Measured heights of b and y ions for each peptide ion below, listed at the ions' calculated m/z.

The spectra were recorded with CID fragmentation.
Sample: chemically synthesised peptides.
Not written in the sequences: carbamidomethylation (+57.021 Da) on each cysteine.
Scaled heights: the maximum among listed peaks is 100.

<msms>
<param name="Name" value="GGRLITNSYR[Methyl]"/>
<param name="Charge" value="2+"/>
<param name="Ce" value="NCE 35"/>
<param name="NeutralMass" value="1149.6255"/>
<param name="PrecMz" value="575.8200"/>
<mz>189.135 271.151 299.687 352.198 356.709 384.235 400.225 439.230 481.756 497.319 518.799 547.309 553.273 598.367 654.321 712.410 767.405 799.442 880.489 962.505</mz>
<intensity>29.0 30.0 1.0 9.0 4.0 6.0 5.0 13.0 4.0 23.0 25.0 7.0 72.0 8.0 100.0 17.0 69.0 27.0 81.0 90.0</intensity>
<annotation>"y1" "b3" "b6²⁺" "y2" "b7²⁺" "b4" "b8²⁺" "y3" "b9²⁺" "b5" "y8²⁺" "y9²⁺" "y4" "b6" "y5" "b7" "y6" "b8" "y7" "b9"</annotation>
</msms>

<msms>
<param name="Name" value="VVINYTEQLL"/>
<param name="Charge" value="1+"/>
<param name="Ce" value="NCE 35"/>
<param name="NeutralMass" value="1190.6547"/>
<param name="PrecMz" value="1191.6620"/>
<mz>589.334 603.335 690.382 766.398 819.425 880.441 947.483 993.525 1060.567</mz>
<intensity>4.0 2.0 3.0 3.0 8.0 4.0 36.0 4.0 100.0</intensity>
<annotation>"b5" "y5" "b6" "y6" "b7" "y7" "b8" "y8" "b9"</annotation>
</msms>

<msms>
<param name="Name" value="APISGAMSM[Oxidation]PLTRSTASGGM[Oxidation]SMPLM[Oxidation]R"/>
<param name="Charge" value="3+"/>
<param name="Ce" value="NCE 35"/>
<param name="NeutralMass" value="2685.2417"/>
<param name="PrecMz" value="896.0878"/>
<mz>282.181 369.213 426.235 449.203 477.714 497.272 506.225 532.291 549.741 585.259 628.312 663.332 665.336 679.299 708.852 715.344 750.364 757.350 759.376 794.895 807.873 838.411 862.380 864.416 866.921 912.942 954.421 959.432 968.950 986.460 1011.442 1012.466 1029.976 1072.517 1077.986 1095.496 1098.474 1126.513 1131.014 1159.525 1169.511 1173.564 1183.055 1203.041 1256.572 1259.583 1270.559 1308.109 1357.591 1517.745</mz>
<intensity>2.3 4.5 4.5 4.5 2.3 9.1 2.3 22.7 2.3 6.8 11.4 6.8 6.8 11.4 4.5 6.8 15.9 11.4 9.1 9.1 11.4 9.1 22.7 22.7 25.0 59.1 15.9 2.3 2.3 13.6 15.9 11.4 25.0 4.5 38.6 38.6 25.0 2.3 25.0 45.5 11.4 4.5 4.5 100.0 11.4 22.7 2.3 4.5 4.5 2.3</intensity>
<annotation>"b3" "b4" "b5" "y7²⁺" "y8²⁺" "b6" "y9²⁺" "y4" "y10²⁺" "y11²⁺" "b7" "y5" "b13²⁺" "y13²⁺" "b14²⁺" "b8" "y6" "y14²⁺" "b15²⁺" "b16²⁺" "y15²⁺" "b17²⁺" "b9" "y16²⁺" "b18²⁺" "y17²⁺" "y8" "b10" "b20²⁺" "y18²⁺" "y9" "b21²⁺" "y19²⁺" "b11" "b22²⁺" "y20²⁺" "y10" "b23²⁺" "y21²⁺" "y22²⁺" "y11" "b12" "b24²⁺" "y23²⁺" "b25²⁺" "y24²⁺" "y12" "y25²⁺" "y13" "b15"</annotation>
</msms>

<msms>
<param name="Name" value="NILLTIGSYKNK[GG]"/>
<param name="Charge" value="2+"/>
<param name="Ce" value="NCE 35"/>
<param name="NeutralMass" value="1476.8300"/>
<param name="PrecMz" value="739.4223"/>
<mz>228.134 261.156 341.218 375.199 405.709 454.302 462.251 503.294 512.775 552.327 555.350 569.317 609.348 625.859 666.357 668.434 682.401 725.456 753.389 810.410 812.488 923.495 975.551 1024.542 1103.646 1137.626 1217.689 1250.710</mz>
<intensity>7.0 4.0 28.0 2.0 2.0 11.0 2.0 17.0 7.0 1.0 14.0 4.0 8.0 30.0 16.0 12.0 36.0 12.0 26.0 100.0 6.0 28.0 2.0 49.0 1.0 24.0 7.0 14.0</intensity>
<annotation>"b2" "y1" "b3" "y2" "y6²⁺" "b4" "y7²⁺" "y3" "y8²⁺" "b10²⁺" "b5" "y9²⁺" "b11²⁺" "y10²⁺" "y4" "b6" "y11²⁺" "b7" "y5" "y6" "b8" "y7" "b9" "y8" "b10" "y9" "b11" "y10"</annotation>
</msms>

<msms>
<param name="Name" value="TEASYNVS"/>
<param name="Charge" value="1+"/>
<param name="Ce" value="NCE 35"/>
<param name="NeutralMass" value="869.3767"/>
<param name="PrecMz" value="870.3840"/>
<mz>302.135 482.225 552.230 569.257 640.294 666.273 765.341</mz>
<intensity>3.0 3.0 5.0 3.0 6.0 10.0 100.0</intensity>
<annotation>"b3" "y4" "b5" "y5" "y6" "b6" "b7"</annotation>
</msms>

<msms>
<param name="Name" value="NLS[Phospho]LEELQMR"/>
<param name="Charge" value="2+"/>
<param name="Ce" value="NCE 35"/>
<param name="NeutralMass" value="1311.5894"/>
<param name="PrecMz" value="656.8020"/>
<mz>228.134 306.159 395.133 403.197 434.218 459.739 508.217 543.238 547.302 599.781 637.259 676.345 766.302 805.387 879.386 918.471 1007.445 1085.470 1138.485 1198.554</mz>
<intensity>27.0 27.0 15.0 4.0 70.0 4.0 8.0 21.0 63.0 100.0 94.0 61.0 19.0 72.0 13.0 41.0 21.0 74.0 6.0 2.0</intensity>
<annotation>"b2" "y2" "b3" "y6²⁺" "y3" "y7²⁺" "b4" "y8²⁺" "y4" "y9²⁺" "b5" "y5" "b6" "y6" "b7" "y7" "b8" "y8" "b9" "y9"</annotation>
</msms>

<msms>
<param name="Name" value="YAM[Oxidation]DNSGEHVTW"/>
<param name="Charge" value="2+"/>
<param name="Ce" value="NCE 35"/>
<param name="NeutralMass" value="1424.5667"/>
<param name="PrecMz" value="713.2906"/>
<mz>205.097 235.108 306.145 382.143 405.213 497.170 511.188 522.723 542.272 560.722 596.240 611.213 631.759 671.315 698.245 728.336 815.368 884.309 929.411 1021.368 1044.438 1120.436 1191.474 1221.484</mz>
<intensity>5.5 5.5 29.1 9.1 1.8 10.9 7.3 1.8 10.9 12.7 38.2 100.0 12.7 7.3 9.1 9.1 14.6 3.6 16.4 7.3 21.8 30.9 9.1 23.6</intensity>
<annotation>"y1" "b2" "y2" "b3" "y3" "b4" "b9²⁺" "y9²⁺" "y4" "b10²⁺" "y10²⁺" "b5" "y11²⁺" "y5" "b6" "y6" "y7" "b8" "y8" "b9" "y9" "b10" "y10" "b11"</annotation>
</msms>

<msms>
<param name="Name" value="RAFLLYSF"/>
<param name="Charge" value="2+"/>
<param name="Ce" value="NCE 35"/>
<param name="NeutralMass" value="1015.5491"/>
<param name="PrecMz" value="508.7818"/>
<mz>166.086 228.146 253.118 375.214 382.726 416.182 426.242 488.298 529.266 601.382 642.350 764.445 789.418 851.477</mz>
<intensity>32.0 1.0 69.0 2.0 5.0 63.0 40.0 14.0 9.0 73.0 2.0 100.0 1.0 72.0</intensity>
<annotation>"y1" "b2" "y2" "b3" "b6²⁺" "y3" "b7²⁺" "b4" "y4" "b5" "y5" "b6" "y6" "b7"</annotation>
</msms>